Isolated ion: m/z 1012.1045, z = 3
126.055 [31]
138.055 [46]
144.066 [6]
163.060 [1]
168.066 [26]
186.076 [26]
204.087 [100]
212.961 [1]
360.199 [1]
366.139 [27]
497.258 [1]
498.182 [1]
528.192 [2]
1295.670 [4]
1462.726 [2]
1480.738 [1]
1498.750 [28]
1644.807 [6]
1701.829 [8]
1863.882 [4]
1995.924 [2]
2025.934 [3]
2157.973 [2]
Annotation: 360.199 = y3 +GQR, 497.258 = y4 +H, 138.055 = ox HexNAc fragment, 144.066 = ox HexNAc fragment, 168.066 = ox HexNAc-2H2O, 186.076 = ox HexNAc-H2O, 204.087 = ox HexNAc, 366.139 = ox HexHexNAc, 528.192 = ox Hex2HexNAc, 1295.670 = Y0, 1498.750 = Y1, 1644.807 = Y1+Fuc, 1701.829 = Y2, 1863.882 = Y3, 2025.934 = Y4
Match: ILNESELHGQR plus an N-glycan near 1737 Da; its composition is open, taking the precursor as the M+2 isotope peak
Match confidence: 0.90
Observed mass: 3033.292 Da

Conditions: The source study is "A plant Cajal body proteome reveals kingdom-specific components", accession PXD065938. This sample is of Nicotiana benthamiana origin. Conditions of this sample: material: leaf; extract: streptavidin-enriched biotinylated proteins; treatment: biotin labelling; method: Q Exactive HF, top7; pooled peak list. Peptides were produced with trypsin as the protease. These are deconvoluted peaks, so an ion of higher charge, the precursor included, can appear at its 1+ m/z.